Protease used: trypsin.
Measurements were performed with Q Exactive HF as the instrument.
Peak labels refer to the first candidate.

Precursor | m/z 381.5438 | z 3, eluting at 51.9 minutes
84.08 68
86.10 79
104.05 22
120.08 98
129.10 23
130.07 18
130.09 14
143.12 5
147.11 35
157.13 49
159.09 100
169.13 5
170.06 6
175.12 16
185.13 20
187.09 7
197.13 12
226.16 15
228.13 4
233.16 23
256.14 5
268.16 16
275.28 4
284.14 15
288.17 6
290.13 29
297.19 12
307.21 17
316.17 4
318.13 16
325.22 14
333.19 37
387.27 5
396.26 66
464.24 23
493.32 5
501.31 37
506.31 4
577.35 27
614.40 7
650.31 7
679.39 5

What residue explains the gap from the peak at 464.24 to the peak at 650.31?
Here the gap is 186.07, a match for tryptophan (W) with its residue mass of 186.08.

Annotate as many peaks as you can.
ion	m/z
y1+	147.11
y2+	333.19
y3+	464.24
y4+	650.31
b2+	226.16
b3+	325.22
b4+	396.26
b5+	493.32
b6+	679.39
y1-H2O+	129.10
y1-NH3+	130.09
y2-NH3+	316.17
b3-H2O+	307.21
internal PVA	268.16
immonium K-NH3	84.08
immonium M	104.05
immonium W	159.09

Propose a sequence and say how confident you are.
KPVAPWMWK
Confidence in the match: 0.99

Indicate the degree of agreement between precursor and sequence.
The theoretical value, m/z 381.5442, yields a relative error of -0.9 ppm.

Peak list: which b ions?
b2, b3, b4, b5 and b6.

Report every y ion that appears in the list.
y1, y2, y3 and y4.

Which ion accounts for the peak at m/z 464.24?
mz=464.24; ion=y3+; description=the last 3 residues (MWK), charge 1+